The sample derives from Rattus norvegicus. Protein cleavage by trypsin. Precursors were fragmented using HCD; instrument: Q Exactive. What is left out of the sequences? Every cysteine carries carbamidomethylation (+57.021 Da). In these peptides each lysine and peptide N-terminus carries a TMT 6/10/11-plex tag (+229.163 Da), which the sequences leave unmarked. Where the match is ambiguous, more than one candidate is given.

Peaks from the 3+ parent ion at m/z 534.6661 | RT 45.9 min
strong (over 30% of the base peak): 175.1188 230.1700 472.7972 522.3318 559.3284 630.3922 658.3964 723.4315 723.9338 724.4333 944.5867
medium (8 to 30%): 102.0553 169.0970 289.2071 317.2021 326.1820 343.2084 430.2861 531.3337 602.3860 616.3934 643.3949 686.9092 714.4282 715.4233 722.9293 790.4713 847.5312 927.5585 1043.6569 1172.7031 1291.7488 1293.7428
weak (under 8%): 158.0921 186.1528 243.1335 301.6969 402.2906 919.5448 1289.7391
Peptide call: SIEVPFKPAR, 0.99
Chemical formula: C69[13C]8H126N16[15N]2O18 | Precursor mass error: +3.6 ppm | Intensity explained: 67% | Bond coverage: 7 of 9 | Protein: Cytoplasmic aconitate hydratase (Aco1, Q63270) | Position in protein: 73-82 | Species: Rattus norvegicus | Neutral mass: 1600.976 Da
Annotation: 175.1188 = y1; 343.2084 = y3; 847.5312 = y5; 944.5867 = y6; 472.7972 = y6^2; 1043.6569 = y7; 522.3318 = y7^2; 1172.7031 = y8; 643.3949 = y9^2; 317.2021 = b1; 430.2861 = b2; 559.3284 = b3; 658.3964 = b4; 630.3922 = b7^2; 158.0921 = y1-NH3; 326.1820 = y3-NH3; 927.5585 = y6-NH3; 289.2071 = a1; 402.2906 = a2; 531.3337 = a3; 169.0970 = PA internal; 243.1335 = IE internal; 602.3860 = PFK internal; 102.0553 = imm. E; 230.1700 = cleaved tag